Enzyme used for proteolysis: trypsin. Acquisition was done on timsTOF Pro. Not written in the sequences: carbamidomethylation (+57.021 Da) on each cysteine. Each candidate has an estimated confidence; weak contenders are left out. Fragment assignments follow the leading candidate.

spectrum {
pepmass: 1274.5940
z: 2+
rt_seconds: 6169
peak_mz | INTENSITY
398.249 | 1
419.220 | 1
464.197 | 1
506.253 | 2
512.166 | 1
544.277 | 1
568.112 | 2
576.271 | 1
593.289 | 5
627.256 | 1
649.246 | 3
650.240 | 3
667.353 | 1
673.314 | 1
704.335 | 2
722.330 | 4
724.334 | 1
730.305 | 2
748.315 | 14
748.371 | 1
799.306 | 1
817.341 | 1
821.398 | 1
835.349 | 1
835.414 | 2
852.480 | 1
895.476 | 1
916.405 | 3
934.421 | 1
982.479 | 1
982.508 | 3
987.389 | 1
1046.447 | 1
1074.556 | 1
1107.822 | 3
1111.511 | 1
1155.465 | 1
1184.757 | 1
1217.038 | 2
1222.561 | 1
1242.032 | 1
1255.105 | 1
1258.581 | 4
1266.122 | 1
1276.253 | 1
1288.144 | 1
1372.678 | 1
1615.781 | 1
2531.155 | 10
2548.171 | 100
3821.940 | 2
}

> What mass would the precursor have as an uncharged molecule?
It comes to 2547.173 Da, via (m/z − 1.00728) × 2.

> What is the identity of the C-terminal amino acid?
Residue: lysine (K).

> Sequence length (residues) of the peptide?
Its length is 23 residues.

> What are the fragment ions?
419.220,y4
506.253,y5 +S
593.289,y6 +S
722.330,y7 +E
835.414,y8 +L
982.479,y9 +F
1111.511,y10 +E
1258.581,y11 +F
649.246,b6
748.315,b7 +V
835.349,b8 +S
934.421,b9 +V
576.271,y6-NH3
704.335,y7-H2O
730.305,b7-H2O
817.341,b8-H2O
916.405,b9-H2O
2548.171,precursor

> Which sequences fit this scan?
- GDDDVFVSVENIFEFLESSSNAK [almost certain]

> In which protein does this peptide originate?
Hexosyltransferase (b3gnt7, A0A8D0AYR9, Sander lucioperca), residues 256 to 278.

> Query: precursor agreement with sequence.
We calculate m/z 1274.5899, so the error is +3.2 ppm.

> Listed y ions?
y4, y5, y6, y7, y8, y9, y10 and y11.